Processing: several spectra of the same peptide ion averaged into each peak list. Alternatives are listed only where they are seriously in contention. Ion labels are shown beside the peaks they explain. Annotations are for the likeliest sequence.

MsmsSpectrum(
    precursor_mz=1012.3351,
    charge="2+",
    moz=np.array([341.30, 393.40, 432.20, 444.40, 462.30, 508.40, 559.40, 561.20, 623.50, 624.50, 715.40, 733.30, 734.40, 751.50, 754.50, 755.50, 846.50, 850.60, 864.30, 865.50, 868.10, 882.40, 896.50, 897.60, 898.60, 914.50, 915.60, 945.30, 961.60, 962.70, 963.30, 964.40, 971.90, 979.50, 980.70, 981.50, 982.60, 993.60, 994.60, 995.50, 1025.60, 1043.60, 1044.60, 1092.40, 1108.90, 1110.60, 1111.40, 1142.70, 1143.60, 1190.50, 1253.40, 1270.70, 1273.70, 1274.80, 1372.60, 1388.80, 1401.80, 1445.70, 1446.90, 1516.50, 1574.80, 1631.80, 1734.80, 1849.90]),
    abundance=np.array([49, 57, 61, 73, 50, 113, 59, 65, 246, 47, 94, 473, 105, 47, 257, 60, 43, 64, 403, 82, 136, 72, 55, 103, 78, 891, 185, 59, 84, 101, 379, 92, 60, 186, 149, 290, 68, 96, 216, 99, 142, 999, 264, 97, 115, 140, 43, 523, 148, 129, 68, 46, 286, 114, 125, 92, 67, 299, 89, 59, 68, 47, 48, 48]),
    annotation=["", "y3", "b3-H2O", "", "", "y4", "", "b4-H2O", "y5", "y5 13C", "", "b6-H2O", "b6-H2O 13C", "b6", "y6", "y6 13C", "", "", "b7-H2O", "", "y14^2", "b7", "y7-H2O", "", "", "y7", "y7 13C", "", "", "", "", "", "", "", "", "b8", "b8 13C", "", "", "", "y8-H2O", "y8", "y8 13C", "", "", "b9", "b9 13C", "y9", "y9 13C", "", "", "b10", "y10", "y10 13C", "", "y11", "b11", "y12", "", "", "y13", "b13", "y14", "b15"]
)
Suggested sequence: EC(cam)C(cam)EGDMVEC(cam)MDDM(ox)AR (confident, 99%)
Formula: C73H118N22O33S6
Calculated monoisotopic mass: 2022.6556 Da
Cleavages seen: 13 of 15
Protein: Albumin (ALB, P19121)
Taxon: Gallus gallus

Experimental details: The sample derives from Gallus gallus. The experiment used CID for fragmentation. Fragment masses are of low resolution, good to about 0.5 m/z.